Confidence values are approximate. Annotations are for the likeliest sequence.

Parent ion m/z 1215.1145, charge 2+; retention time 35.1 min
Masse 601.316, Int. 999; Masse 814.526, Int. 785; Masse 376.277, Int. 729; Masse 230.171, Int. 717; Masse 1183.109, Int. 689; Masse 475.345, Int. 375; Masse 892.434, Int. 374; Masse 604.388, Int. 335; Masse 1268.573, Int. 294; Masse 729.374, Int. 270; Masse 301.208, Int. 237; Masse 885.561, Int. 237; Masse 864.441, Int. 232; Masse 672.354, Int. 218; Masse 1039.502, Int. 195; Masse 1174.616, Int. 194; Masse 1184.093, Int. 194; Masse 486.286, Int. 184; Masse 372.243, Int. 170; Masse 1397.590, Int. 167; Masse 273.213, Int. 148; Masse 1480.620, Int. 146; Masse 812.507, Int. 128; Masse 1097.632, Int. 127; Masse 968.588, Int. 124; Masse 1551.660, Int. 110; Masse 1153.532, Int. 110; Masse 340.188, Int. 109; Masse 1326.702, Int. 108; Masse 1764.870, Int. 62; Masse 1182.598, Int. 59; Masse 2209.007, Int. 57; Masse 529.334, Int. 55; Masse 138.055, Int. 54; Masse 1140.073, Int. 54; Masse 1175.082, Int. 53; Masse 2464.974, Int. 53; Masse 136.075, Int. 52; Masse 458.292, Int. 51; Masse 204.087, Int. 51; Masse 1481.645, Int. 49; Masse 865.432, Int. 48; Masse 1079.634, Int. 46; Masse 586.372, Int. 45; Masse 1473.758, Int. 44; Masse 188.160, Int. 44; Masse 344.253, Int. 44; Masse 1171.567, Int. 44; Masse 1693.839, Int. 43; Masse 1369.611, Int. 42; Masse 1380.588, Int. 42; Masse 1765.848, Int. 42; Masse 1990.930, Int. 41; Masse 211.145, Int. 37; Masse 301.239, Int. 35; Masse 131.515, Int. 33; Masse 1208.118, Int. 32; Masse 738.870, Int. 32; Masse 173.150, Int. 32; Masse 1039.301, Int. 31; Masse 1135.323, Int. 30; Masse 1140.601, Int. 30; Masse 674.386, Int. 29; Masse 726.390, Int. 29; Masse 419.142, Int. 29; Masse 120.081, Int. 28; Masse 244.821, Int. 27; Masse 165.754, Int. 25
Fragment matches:
376.277 y(1) +K(tmt)
475.345 y(2) +V
604.388 y(3) +E
814.526 y(5) +PI
885.561 y(6) +A
301.208 b(1) +(tmt)-A
372.243 b(2) +A
486.286 b(3) +N
601.316 b(4) +D
672.354 b(5) +A
729.374 b(6) +G
892.434 b(7) +Y
1039.502 b(8) +F
1268.573 b(10) +ND
586.372 y(3)-H2O
1380.588 b(11)-NH3
273.213 a(1)
344.253 a(2)
458.292 a(3)
864.441 a(7)
1183.109 precursor-CH4SO++
211.145 int PI
340.188 int PIE
120.081 imm(F)
136.075 imm(Y)
230.171 tag ion
Best match: (tmt)-AANDAGYFNDEM(ox)APIEVK(tmt)
P(correct): 99%
Mods: a TMT 6/10/11-plex tag on the N-terminus, oxidation on M12 and a TMT 6/10/11-plex tag on K18
Cleavages seen: 14 of 17
Protein's organism: Homo sapiens
Precursor neutral mass: 2428.214 Da

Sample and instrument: The sample was prepared from Homo sapiens. Sample conditions: run type: fraction series; material: synovial tissue; mixed groups: rheumatoid arthritis pools and osteoarthritis pools; extract: high pH reversed-phase peptide fraction. enzyme=trypsin. The instrument was Q Exactive, and the fragmentation method was HCD.